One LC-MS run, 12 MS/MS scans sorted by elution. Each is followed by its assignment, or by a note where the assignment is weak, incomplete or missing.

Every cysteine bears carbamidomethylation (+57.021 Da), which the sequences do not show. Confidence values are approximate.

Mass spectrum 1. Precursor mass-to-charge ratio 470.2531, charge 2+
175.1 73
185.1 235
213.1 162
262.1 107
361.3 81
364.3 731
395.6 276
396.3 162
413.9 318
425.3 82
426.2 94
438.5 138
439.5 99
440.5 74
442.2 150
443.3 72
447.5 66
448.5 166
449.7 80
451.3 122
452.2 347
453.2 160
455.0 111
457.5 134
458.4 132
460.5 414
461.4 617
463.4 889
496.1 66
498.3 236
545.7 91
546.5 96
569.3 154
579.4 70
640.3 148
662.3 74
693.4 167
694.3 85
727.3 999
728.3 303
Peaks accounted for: 727.3 (y7+), 364.3 (y7++), 461.4 (p-H2O++), 413.9 (y8++), 728.3 (y7+ iso1), 498.3 (y4+), 185.1 (a2+), 213.1 (b2+), 569.3 (y5+), 442.2 (b5+), 640.3 (y6+), 361.3 (y3+), 175.1 (y1+), 579.4 (b6+)
Rank 1: IVSAAHADR, almost certain, 99%

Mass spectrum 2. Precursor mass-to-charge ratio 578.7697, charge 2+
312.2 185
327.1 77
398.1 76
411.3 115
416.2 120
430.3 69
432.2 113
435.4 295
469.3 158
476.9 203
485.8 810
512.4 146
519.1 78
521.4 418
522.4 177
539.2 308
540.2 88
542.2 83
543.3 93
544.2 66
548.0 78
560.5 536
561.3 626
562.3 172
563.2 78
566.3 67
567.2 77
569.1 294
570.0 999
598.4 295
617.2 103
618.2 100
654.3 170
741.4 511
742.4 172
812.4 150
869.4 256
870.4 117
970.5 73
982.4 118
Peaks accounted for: 570.0 (p-H2O++), 485.8 (y9++), 741.4 (y6+), 521.4 (y10++), 539.2 (y4+), 435.4 (y8++), 869.4 (y8+), 476.9 (y9-H2O++), 312.2 (y2+), 742.4 (y6+ iso1), 654.3 (y5+), 812.4 (y7+), 512.4 (y10-H2O++), 416.2 (b5+), 982.4 (b10+), 870.4 (y8+ iso1), 411.3 (y3+), 540.2 (y4+ iso1), 327.1 (b4-H2O+), 398.1 (b5-H2O+), 970.5 (y9+)
Rank 1: DATGASDQVHR, almost certain, 99%

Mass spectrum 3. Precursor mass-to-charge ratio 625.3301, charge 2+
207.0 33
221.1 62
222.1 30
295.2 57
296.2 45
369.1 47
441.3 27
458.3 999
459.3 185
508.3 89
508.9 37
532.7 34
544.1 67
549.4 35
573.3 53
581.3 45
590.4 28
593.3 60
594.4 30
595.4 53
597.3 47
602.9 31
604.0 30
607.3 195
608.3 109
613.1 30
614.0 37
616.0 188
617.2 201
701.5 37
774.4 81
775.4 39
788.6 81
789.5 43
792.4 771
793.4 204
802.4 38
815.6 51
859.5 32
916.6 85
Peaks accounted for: 458.3 (y4+), 792.4 (b8+), 793.4 (b8+ iso1), 617.2 (p-NH3++), 459.3 (y4+ iso1), 508.3 (y10++), 916.6 (y9+), 788.6 (y7+), 774.4 (b8-H2O+), 573.3 (y5+), 789.5 (y7+ iso1), 701.5 (y6+), 549.4 (b6+), 207.0 (a2+), 859.5 (y8+), 441.3 (y4-NH3+)
Rank 1: YAVGASKDPSVR, almost certain, 99%

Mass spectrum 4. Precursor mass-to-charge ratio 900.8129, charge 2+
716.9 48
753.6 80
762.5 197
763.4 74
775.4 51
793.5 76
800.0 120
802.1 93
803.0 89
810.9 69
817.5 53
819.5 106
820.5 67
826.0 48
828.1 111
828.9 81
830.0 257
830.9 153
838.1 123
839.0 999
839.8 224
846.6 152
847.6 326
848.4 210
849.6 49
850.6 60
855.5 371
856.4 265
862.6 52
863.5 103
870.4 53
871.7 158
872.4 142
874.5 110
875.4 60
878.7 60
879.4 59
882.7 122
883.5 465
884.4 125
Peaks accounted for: -
Rank 1: no confident match

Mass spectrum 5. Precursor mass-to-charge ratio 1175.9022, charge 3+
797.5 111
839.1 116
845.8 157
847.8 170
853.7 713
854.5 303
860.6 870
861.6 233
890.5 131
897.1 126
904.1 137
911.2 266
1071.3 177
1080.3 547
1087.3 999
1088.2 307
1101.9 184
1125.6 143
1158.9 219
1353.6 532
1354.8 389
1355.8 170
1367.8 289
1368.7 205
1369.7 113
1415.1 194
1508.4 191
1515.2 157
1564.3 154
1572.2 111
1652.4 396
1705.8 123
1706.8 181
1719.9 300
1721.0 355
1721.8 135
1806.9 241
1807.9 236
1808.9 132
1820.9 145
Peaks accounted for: -
Rank 1: none found

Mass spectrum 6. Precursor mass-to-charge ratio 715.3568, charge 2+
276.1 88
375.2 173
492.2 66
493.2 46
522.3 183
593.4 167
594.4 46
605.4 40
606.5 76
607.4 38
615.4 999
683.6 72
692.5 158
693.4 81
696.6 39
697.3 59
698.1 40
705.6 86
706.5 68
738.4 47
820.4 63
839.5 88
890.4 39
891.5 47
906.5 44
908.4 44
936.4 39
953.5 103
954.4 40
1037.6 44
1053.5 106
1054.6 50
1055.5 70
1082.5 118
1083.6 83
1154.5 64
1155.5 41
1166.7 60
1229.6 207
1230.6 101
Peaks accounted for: -
Rank 1: no confident match

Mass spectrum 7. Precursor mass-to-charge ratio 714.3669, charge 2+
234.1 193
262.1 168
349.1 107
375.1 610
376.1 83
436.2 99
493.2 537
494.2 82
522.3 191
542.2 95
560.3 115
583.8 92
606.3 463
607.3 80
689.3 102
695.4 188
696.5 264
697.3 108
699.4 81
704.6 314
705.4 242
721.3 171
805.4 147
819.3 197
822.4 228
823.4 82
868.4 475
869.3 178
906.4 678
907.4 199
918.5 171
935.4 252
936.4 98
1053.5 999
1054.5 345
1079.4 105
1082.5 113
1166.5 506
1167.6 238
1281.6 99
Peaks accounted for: 1053.5 (y10+), 906.4 (y9+), 375.1 (b3+), 493.2 (y5+), 1166.5 (y11+), 606.3 (y6+), 1054.5 (y10+ iso1), 935.4 (b8+), 1167.6 (y11+ iso1), 822.4 (b7+), 907.4 (y9+ iso1), 819.3 (y8+), 234.1 (y2+ or a2+), 522.3 (b4+), 918.5 (b8-NH3+), 262.1 (b2+), 805.4 (b7-NH3+), 349.1 (y3+), 1079.4 (b10+), 1281.6 (b12+), 436.2 (y4+), 936.4 (b8+ iso1), 583.8 (y11++), 376.1 (b3+ iso1), 494.2 (y5+ iso1), 823.4 (b7+ iso1), 607.3 (y6+ iso1)
Rank 1: NFLFSNVIGSN[+0.9840]SK, almost certain, 98%

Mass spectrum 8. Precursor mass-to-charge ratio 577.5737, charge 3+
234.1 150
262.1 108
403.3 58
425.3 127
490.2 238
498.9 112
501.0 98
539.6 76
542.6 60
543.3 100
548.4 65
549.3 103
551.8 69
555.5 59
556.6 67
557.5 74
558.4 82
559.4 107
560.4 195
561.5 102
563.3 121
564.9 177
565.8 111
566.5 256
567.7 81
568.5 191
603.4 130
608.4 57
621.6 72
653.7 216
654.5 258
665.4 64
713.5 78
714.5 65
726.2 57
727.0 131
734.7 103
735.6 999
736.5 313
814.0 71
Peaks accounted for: 735.6 (y11++), 490.2 (y4+), 653.7 (y10++), 564.9 (b8++), 234.1 (a2+), 603.4 (y5+), 425.3 (b3+), 498.9 (y8++), 262.1 (b2+), 501.0 (b7++), 403.3 (y3+)
Rank 1: NFYYFPDQLSIDR, carrying an iron(III) ion in place of three protons (+52.911 Da) at an undetermined site, highly likely, 90%

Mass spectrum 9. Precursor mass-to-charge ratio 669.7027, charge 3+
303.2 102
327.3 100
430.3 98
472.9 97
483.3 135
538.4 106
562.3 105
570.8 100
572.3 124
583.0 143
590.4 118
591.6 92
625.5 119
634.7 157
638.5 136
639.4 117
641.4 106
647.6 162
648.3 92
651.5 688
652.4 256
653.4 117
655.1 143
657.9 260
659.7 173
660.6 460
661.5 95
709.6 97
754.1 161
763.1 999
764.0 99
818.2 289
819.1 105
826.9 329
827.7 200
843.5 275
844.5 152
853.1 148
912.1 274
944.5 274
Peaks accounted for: -
Rank 1: none found

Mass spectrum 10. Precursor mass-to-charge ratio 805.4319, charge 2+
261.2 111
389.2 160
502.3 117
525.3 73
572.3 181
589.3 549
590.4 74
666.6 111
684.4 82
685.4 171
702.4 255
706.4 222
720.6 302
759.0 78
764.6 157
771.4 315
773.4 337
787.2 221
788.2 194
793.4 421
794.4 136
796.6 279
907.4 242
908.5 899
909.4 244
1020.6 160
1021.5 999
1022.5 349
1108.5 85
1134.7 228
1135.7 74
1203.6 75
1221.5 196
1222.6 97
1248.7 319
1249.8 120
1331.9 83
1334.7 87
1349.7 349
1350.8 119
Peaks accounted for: 1021.5 (y9+), 908.5 (y8+), 589.3 (b5+), 793.4 (y7+), 1022.5 (y9+ iso1), 1349.7 (y12+), 1248.7 (y11+), 796.6 (p-H2O++), 702.4 (b6+), 909.4 (y8+ iso1), 1134.7 (y10+), 706.4 (y6+), 1221.5 (b11+), 572.3 (b5-NH3+), 685.4 (b6-NH3+), 389.2 (y3+), 794.4 (y7+ iso1), 1249.8 (y11+ iso1), 1350.8 (y12+ iso1), 502.3 (y4+), 261.2 (b2+), 666.6 (y12-H2O++), 1222.6 (b11+ iso1), 1334.7 (b12+), 1108.5 (b10+), 684.4 (b6-H2O+), 1203.6 (b11-H2O+), 590.4 (b5+ iso1), 1135.7 (y10+ iso1)
Rank 1: M[+15.9949]LTNLIN[+0.9840]SGFILEK, highly likely, 95%

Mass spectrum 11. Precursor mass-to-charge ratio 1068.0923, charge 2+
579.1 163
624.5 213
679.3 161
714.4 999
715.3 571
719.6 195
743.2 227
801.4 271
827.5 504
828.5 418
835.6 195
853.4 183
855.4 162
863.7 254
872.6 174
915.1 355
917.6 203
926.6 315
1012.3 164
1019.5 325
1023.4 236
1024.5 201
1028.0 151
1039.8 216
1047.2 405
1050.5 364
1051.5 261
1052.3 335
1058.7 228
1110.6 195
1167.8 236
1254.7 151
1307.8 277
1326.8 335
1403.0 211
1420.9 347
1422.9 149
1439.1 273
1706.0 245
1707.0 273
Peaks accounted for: 714.4 (y6+), 715.3 (y6+ iso1), 827.5 (y7+), 1420.9 (b15+), 926.6 (y8+), 1307.8 (b14+), 1439.1 (y14+), 1707.0 (y17+ iso1), 863.7 (b9-NH3+), 1706.0 (y17+), 1167.8 (y11+), 1058.7 (p-H2O++), 1039.8 (y9+), 917.6 (y18++), 1110.6 (y10+), 679.3 (b7-NH3+), 1254.7 (y12+)
Rank 1: QTAQPLGIASGALVIPELAER isolated at M+1, almost certain, 99%

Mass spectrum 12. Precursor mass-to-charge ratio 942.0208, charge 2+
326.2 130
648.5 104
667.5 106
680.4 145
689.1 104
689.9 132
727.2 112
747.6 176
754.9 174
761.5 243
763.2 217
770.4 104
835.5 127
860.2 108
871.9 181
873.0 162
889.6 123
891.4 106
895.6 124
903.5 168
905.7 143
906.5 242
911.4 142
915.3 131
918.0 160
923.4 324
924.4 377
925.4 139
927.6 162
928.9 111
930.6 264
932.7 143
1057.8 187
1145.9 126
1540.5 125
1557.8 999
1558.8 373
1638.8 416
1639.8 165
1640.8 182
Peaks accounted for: 1557.8 (b16+), 1638.8 (y17+), 1558.8 (b16+ iso1), 761.5 (y8-H2O+), 1639.8 (y17+ iso1), 932.7 (b9+), 326.2 (y3+), 835.5 (b8+), 667.5 (b6+)
Rank 1: FPLPVIPAPGDPTPSAPPL, less likely, 30%

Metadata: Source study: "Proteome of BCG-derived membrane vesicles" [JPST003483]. Source species: Mycobacterium tuberculosis variant bovis BCG. Vesicle proteins (10 µg) separated by 12% SDS-PAGE, Coomassie stained, 4 gel pieces per lane excised, reduced, alkylated, trypsin in-gel digested; nanoLC-MS/MS on Orbitrap Velos Pro with Advance UHPLC. Recorded for this sample: strain: BCG; material: membrane vesicles; extract: SDS-PAGE in-gel tryptic digest. The proteins underwent trypsin digestion. Data acquired on LTQ Orbitrap Velos Pro. Fragments were measured at unit resolution, so match them within 0.5 m/z.